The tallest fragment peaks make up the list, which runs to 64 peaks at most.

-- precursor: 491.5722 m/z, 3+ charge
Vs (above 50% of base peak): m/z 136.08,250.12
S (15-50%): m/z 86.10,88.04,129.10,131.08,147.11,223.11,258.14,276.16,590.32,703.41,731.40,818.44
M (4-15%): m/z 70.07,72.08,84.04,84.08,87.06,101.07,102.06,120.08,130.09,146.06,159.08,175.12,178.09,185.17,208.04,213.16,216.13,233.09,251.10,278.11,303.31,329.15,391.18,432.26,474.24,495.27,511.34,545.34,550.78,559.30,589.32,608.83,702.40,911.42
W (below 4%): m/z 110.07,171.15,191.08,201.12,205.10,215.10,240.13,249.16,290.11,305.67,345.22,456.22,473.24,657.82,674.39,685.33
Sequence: SASTSKPEFEFSR [high, 90%]
Mods: none; Calculated mass: 1471.6943 Da; Share of listed intensity explained: 13%; Cleavages seen: 4 of 12; Neutral mass: 1471.695 Da; Order not shown by the fragments: S1-A2, S3-K6, P7-E8, F9-S12
Marked peaks: Imm-P = 70.07, Imm-E-18 = 84.04, Imm-K-17 = 84.08, Imm-E = 102.06, Imm-F = 120.08, a2 = 131.08, b2 = 159.08, y1 = 175.12, y7(2+) = 456.22, y11(2+) = 657.82, y5 = 685.33, y7 = 911.42

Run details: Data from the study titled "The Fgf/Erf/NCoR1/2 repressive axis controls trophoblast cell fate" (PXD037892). The biological material was derived from Mus musculus. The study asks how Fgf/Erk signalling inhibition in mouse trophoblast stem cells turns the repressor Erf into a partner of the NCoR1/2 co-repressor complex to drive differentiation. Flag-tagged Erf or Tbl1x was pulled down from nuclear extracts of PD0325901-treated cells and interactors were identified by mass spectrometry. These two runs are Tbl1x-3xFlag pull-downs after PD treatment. Digestion of the proteins employed trypsin. The peptide ions were fragmented by HCD.